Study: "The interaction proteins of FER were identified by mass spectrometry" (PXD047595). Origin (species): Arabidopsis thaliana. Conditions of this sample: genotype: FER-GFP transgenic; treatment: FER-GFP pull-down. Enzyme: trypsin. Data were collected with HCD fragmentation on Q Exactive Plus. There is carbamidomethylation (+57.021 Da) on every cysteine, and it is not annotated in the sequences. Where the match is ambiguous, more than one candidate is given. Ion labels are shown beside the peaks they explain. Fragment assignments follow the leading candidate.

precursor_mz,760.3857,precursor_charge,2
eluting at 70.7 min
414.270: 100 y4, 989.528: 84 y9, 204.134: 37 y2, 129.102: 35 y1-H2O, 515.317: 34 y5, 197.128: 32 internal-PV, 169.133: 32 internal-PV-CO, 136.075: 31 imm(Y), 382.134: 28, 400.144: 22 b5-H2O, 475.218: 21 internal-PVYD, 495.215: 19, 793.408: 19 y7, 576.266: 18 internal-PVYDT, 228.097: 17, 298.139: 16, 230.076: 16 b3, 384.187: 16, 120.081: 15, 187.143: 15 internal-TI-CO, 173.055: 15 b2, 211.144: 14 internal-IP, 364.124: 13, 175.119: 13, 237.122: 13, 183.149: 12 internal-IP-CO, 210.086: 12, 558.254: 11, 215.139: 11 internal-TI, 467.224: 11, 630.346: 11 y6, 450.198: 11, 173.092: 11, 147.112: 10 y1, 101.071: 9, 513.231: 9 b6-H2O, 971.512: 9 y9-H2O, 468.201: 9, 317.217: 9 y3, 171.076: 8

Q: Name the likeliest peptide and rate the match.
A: GDGSTIPVYDTPIGK
P(correct): 0.99
Not ruled out: none close

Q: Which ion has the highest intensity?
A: m/z 414.270 is labelled y4, which refers to the last 4 residues (PIGK), charge 1+.